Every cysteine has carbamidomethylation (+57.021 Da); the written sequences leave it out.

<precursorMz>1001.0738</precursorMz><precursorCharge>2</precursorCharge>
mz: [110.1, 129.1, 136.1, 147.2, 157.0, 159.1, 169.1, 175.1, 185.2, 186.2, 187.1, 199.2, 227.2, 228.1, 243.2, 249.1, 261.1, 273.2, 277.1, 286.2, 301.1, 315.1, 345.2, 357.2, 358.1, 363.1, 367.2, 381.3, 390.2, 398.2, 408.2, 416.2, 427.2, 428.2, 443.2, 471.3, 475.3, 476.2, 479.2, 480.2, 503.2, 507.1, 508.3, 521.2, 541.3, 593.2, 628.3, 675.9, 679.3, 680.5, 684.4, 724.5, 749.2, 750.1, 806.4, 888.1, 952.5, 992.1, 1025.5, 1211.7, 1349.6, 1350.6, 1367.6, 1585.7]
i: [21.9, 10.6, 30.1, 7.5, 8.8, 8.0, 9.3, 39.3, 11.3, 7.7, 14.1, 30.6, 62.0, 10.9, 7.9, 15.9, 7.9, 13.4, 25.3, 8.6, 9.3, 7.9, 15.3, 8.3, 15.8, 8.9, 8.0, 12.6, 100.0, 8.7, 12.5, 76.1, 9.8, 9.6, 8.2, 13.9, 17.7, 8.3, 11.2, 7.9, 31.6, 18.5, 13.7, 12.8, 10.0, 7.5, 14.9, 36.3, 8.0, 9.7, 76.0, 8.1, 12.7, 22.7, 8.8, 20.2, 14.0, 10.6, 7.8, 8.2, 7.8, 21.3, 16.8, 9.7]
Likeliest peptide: LIYLMPPYIIRPDQLR
Certainty: 90%
Alternatives: -
PTMs: none | Formula: C95H153N23O22S | Precursor error: +2.5 ppm | Share of listed intensity explained: 52% | Bonds covered: 7 of 15 | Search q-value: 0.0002
Fragment ions:
136.1 → immonium Y
157.0 → y1-H2O
175.1 → y1
199.2 → a2
227.2 → b2
390.2 → b3
398.2 → y3-H2O
416.2 → y3
475.3 → a4
503.2 → b4
628.3 → y5
684.4 → y11²⁺
750.1 → y12²⁺
806.4 → y13²⁺
888.1 → y14²⁺
992.1 → precursor-H2O²⁺
1349.6 → y11-H2O
1367.6 → y11
1585.7 → b13

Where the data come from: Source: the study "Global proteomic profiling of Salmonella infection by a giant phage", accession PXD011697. Organism: Salmonella phage SPN3US. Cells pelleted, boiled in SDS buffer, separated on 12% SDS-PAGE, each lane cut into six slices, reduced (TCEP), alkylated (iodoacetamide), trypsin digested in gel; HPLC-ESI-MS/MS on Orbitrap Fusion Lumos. Proteins were subjected to digestion with trypsin. Acquired on Orbitrap Fusion Lumos. Low-resolution MS/MS; allow 0.5 m/z on fragment masses.